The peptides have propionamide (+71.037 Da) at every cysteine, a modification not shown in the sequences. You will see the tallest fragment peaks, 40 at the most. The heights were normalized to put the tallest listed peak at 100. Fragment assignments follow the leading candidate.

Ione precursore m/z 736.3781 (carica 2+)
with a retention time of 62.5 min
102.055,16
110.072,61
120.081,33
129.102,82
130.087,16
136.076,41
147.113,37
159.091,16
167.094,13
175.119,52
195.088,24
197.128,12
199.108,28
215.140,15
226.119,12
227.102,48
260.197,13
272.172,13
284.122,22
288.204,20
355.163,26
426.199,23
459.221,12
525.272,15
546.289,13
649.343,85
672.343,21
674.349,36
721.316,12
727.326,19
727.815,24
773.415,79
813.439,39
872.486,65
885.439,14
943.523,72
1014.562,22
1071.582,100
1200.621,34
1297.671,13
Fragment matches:
175.12	y1
288.20	y2
546.29	y4
674.35	y5
773.42	y6
872.49	y7
943.52	y8
1014.56	y9
1071.58	y10
1200.62	y11
1297.67	y12
649.34	y12^2+
199.11	internal-PE-28
227.10	internal-PE
284.12	internal-PEG
355.16	internal-PEGA
426.20	internal-PEGAA
102.06	immonium E
Putative IDs: {"SSPEGAAVVQEELR": "99%"}
Modifications: none
Error: +6.9 ppm
Matched intensity: 58%
Backbone bonds with an ion: 11 of 13
Protein's organism: Homo sapiens
Order not shown by the fragments: none

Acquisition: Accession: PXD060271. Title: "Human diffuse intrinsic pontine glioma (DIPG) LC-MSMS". The material is from Homo sapiens. enzyme=trypsin. Run on Q Exactive HF, fragmented with HCD.